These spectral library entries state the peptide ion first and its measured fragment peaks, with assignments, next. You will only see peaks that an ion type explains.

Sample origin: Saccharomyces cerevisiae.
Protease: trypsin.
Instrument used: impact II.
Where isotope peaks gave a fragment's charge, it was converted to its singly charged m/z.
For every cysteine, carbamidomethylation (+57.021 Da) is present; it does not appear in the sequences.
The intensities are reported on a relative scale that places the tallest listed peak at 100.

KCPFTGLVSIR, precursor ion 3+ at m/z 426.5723
217.135 3.1% = PF-CO internal;
230.098 3.1% = CP-CO internal;
245.127 2.1% = PF internal;
249.123 1.8% = FT internal;
258.093 5.7% = CP internal;
271.175 9.7% = y2-NH3+;
272.107 7.9% = b2-NH3+;
288.202 8.2% = y2+;
289.133 13.2% = b2+;
346.176 8.6% = PFT internal;
358.206 10.9% = y3-NH3+;
375.236 98.0% = y3+;
386.187 10.7% = b3+;
403.196 6.9% = PFTG internal;
419.229 3.8% = FTGL internal;
457.280 4.4% = y4-NH3+;
474.303 100.0% = y4+;
505.256 2.3% = a4+;
516.282 7.2% = PFTGL internal;
533.254 12.2% = b4+;
587.389 19.2% = y5+;
616.289 14.8% = b5-H2O+;
626.403 6.4% = y6-H2O+;
644.409 31.4% = y6+;
663.333 3.1% = a6+;
673.315 13.1% = b6-H2O+;
674.304 9.5% = b6-NH3+;
691.323 9.1% = b6+;
745.453 9.6% = y7+;
804.411 5.9% = b7+
How sure: 0.99